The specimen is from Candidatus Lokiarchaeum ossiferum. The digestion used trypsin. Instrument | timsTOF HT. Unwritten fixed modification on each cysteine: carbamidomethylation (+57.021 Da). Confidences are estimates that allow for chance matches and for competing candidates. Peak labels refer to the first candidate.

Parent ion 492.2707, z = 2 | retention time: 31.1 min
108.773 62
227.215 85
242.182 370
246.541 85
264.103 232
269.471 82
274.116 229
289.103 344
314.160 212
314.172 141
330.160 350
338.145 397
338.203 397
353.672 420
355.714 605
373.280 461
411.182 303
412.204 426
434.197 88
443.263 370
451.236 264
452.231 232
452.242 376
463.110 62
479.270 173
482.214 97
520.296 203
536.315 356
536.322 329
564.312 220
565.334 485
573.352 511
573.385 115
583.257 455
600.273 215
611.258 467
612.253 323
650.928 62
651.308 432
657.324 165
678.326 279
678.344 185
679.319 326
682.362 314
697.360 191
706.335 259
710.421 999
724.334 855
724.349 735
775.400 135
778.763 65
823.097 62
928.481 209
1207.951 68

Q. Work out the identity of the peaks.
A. 373.280 y3 +LIK; 573.352 y5 +AE; 710.421 y6 +H; 355.714 y6++; 274.116 b2 +SW; 411.182 b3 +H; 482.214 b4 +A; 611.258 b5 +E; 724.334 b6 +L; 706.335 b6-H2O; 353.672 b6-H2O++; 583.257 a5; 314.172 int. AEL; 338.145 int. HAE

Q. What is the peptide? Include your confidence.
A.
  SWHAELIK, probability 0.98

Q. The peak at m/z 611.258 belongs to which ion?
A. The signal at m/z 611.258 corresponds to b5, namely the first 5 residues (SWHAE), charge 1+.

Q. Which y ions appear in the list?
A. y3, y5 and y6.

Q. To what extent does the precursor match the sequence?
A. The theoretical value, m/z 492.2691, yields a relative error of +3.3 ppm.

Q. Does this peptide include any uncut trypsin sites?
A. No missed cleavages.